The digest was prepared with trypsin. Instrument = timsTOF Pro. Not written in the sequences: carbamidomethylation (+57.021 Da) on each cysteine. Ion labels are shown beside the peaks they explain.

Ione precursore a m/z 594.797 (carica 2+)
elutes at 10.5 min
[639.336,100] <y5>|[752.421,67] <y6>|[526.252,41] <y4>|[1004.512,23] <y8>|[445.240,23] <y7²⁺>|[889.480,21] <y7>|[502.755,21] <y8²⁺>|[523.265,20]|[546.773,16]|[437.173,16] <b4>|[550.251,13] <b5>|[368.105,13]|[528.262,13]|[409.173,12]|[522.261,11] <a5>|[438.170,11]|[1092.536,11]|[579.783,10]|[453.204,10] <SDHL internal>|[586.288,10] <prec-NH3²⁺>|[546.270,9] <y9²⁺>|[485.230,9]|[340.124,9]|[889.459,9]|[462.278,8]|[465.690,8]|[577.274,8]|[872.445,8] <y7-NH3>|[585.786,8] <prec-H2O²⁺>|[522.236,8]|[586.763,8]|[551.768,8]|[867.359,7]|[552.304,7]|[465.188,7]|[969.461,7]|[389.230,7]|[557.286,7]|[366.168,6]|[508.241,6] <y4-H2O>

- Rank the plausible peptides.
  {"PSDHLITSYR": "99%"}

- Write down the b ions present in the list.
  b4 and b5.